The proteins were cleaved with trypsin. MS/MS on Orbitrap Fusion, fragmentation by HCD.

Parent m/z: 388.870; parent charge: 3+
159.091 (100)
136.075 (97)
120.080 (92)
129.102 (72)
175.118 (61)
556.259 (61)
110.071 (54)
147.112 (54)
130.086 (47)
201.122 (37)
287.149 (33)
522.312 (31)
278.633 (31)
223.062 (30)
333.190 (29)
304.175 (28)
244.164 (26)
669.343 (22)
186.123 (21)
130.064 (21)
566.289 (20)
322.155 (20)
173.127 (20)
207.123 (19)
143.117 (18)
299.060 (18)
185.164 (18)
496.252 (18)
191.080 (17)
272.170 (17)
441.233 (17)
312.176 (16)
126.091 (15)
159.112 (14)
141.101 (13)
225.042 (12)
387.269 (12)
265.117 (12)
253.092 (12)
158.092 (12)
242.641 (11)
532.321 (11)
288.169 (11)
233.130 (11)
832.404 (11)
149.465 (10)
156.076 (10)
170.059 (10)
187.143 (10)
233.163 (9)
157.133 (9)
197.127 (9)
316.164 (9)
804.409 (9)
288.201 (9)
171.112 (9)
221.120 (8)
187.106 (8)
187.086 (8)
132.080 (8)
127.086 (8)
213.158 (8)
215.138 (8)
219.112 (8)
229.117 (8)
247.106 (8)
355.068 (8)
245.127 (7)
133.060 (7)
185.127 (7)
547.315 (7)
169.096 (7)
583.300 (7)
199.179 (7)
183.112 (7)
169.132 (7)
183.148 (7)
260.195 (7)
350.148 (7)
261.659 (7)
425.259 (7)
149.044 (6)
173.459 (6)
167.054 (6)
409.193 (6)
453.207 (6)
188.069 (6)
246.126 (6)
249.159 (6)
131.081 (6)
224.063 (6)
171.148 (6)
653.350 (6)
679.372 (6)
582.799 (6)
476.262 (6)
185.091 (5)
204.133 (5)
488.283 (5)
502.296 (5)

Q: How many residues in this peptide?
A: The peptide is 8 residues long.

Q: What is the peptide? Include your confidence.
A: FRHDLYWK
Conf.: 99%

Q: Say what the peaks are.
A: [(147.11, "y1"), (333.19, "y2"), (496.25, "y3"), (304.18, "b2"), (441.23, "b3"), (221.12, "b3^2+"), (556.26, "b4"), (278.63, "b4^2+"), (669.34, "b5"), (832.40, "b6"), (129.10, "y1-18"), (130.09, "y1-17"), (316.16, "y2-17"), (287.15, "b2-17"), (804.41, "a6"), (582.80, "p^2+"), (201.12, "internal DL-28"), (229.12, "internal DL"), (253.09, "internal HD"), (322.16, "internal YW-28"), (350.15, "internal YW"), (409.19, "internal RHD"), (110.07, "immonium H"), (120.08, "immonium F"), (136.08, "immonium Y"), (159.09, "immonium W"), (583.30, "p^2+ isotope")]

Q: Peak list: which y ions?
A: y1, y2 and y3.